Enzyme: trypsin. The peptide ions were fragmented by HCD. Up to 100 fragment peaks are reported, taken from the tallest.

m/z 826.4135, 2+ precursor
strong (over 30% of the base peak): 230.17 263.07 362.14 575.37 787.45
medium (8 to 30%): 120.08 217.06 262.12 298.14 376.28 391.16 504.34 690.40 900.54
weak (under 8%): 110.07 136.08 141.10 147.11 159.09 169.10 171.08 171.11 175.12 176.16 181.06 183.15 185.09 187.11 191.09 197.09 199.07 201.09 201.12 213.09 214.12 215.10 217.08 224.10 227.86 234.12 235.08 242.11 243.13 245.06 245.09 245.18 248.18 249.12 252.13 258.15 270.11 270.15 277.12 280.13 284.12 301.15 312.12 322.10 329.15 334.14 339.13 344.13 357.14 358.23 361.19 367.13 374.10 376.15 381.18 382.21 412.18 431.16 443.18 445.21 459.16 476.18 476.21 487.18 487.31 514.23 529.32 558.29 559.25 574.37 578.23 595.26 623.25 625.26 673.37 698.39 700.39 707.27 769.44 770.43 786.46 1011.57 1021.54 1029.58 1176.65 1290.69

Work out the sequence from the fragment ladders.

The neutral mass of the precursor (m/z 826.4135, 2+) is 1650.812 Da.

With water plus a proton (19.018) as the starting point, the y ladder from the C-terminus reads:
y1 376.28: +357.26 = K(+229.16)
y2 504.34: +128.06 = Q
y3 575.37: +71.03 = A
y4 690.40: +115.03 = D
y5 787.45: +97.05 = P
y6 900.54: +113.09 = L/I
y7 1029.58: +129.04 = E
y8 1176.65: +147.07 = F
y9 1290.69: +114.04 = N
Spacing between the final y ion and MH+: 361.13 = an unread stretch

b series, read from the N-terminus, starting from a proton (1.007):
b2 263.07: +262.06 = possibly D + M(+15.99), or M + M
b3 362.14: +99.07 = V
b4 476.18: +114.04 = N
b5 623.25: +147.07 = F

Result: (262.06 Da)VNFELPDAQK[TMT6plex], incomplete where a mass is shown. Any L could be I.

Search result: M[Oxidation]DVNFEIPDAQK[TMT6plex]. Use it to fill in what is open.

The gap of 262.06 is M[Oxidation]D, calculated 262.062.
Whole peptide: calculated 1650.813 Da, measured 1650.812.

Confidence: 99%
Assigned peaks: y(5) at 787.45; y(3) at 575.37; b(2) at 263.07; b(3) at 362.14; cleaved tag at 230.17; y(1) at 376.28; b(3)-64 at 298.14; y(2) at 504.34; F immonium at 120.08; internal NFE at 391.16; y(6) at 900.54; internal NF at 262.12; y(4) at 690.40; b(5) at 623.25; b(2)-64 at 199.07; internal FE at 277.12; internal NF-28 at 234.12; y(7) at 1029.58; internal VN at 214.12; internal PD at 213.09; internal PDA at 284.12; b(4) at 476.18; y(8) at 1176.65; b(4)-64 at 412.18; b(3)-18 at 344.13; a(3) at 334.14; b(5)-64 at 559.25; y(2)-17 at 487.31; internal FE-28 at 249.12; y(5)-18 at 769.44; internal VNF at 361.19; internal DVN at 329.15; b(2)-18 at 245.06; y(9) at 1290.69; internal DV at 215.10; a(2) at 235.08; y(4)-17 at 673.37; internal DV-28 at 187.11; internal PD-28 at 185.09; y(7)-18 at 1011.57; a(5) at 595.26; internal EI at 243.13; internal DVNF at 476.21; y(5)-17 at 770.43; b(4)-17 at 459.16